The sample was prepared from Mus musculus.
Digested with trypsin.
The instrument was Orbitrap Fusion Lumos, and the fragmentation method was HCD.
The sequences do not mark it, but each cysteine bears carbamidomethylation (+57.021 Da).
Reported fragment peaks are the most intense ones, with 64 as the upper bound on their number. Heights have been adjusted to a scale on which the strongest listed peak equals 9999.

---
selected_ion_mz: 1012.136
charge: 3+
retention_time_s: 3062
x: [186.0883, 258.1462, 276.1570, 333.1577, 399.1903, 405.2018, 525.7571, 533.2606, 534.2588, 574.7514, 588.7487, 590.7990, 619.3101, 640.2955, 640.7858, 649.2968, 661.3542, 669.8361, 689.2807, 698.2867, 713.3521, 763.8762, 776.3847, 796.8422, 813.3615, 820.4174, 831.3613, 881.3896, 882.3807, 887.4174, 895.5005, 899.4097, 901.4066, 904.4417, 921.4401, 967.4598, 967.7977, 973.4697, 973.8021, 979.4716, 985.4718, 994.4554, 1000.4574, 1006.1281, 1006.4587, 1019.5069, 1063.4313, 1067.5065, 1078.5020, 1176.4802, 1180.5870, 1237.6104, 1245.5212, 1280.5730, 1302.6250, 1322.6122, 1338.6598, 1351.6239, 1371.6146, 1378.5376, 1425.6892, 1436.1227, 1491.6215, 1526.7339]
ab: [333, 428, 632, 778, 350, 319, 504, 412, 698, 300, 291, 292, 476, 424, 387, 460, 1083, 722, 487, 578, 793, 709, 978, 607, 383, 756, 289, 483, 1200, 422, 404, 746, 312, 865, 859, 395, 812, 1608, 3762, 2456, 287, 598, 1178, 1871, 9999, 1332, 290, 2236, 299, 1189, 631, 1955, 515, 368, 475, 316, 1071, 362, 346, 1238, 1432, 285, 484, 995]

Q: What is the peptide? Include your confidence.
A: QGFPDRES[Phospho]PVSDLTSTGLYQDKQEEK
Estimated probability: 0.99

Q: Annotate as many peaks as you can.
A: 1006.4587: precursor-17^3+; 979.4716: precursor-98^3+; 1067.5065: y8; 1237.6104: y10; 1006.1281: precursor-18^3+; 1425.6892: y12; 1019.5069: y18^2+; 1378.5376: b12-17; 1176.4802: b10-17; 661.3542: y5; 1338.6598: y11; 1526.7339: y13; 776.3847: y6; 904.4417: y7; 921.4401: y16^2+; 713.3521: y12^2+; 333.1577: b3; 820.4174: y14^2+; 899.4097: b8-98; 669.8361: y11^2+; 763.8762: y13^2+; 534.2588: y8^2+; 276.1570: y2; 1180.5870: y9; 796.8422: b14-17^2+; 698.2867: b12^2+; 689.2807: b12-18^2+; 1491.6215: b13-17; 619.3101: y10^2+; 1302.6250: y23-98^2+; 649.2968: b12-98^2+; 258.1462: y2-18; 887.4174: y7-17; 533.2606: y4; 813.3615: b7-17; 1351.6239: y23^2+; 399.1903: PVSD internal; 1371.6146: b24-17^2+; 186.0883: b2; 405.2018: y3; 590.7990: y9^2+; 588.7487: b10-17^2+; 1436.1227: b25-17^2+